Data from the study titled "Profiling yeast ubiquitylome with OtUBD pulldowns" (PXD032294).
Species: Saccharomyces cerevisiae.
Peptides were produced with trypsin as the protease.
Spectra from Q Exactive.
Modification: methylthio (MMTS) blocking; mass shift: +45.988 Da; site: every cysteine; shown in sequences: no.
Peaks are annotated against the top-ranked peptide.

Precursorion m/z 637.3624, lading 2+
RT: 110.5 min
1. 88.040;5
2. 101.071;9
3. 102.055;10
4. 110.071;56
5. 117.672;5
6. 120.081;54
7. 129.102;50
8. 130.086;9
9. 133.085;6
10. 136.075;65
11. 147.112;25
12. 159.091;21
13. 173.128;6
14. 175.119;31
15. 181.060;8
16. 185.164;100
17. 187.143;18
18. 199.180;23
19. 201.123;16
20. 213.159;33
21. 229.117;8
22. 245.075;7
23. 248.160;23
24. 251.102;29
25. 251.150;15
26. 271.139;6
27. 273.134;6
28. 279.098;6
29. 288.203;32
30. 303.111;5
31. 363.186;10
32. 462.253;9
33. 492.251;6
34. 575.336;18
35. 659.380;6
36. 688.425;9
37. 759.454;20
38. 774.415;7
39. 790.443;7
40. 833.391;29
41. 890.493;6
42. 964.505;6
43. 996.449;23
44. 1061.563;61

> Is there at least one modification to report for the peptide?
Modifications to report: none.

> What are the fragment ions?
147.112 -> y1+ +K; 248.160 -> y2+ +T; 363.186 -> y3+ +D; 462.253 -> y4+ +V; 575.336 -> y5+ +L; 688.425 -> y6+ +I; 759.454 -> y7+ +A; 890.493 -> y8+ +M; 1061.563 -> y10+ +GN; 213.159 -> b2+ +IV; 129.102 -> y1-H2O+; 130.086 -> y1-NH3+; 185.164 -> a2+; 271.139 -> int(VGN); 303.111 -> int(GNM); 88.040 -> imm. D

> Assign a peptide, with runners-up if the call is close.
IVGNMAILVDTK (99%)

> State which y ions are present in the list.
y1, y2, y3, y4, y5, y6, y7, y8 and y10.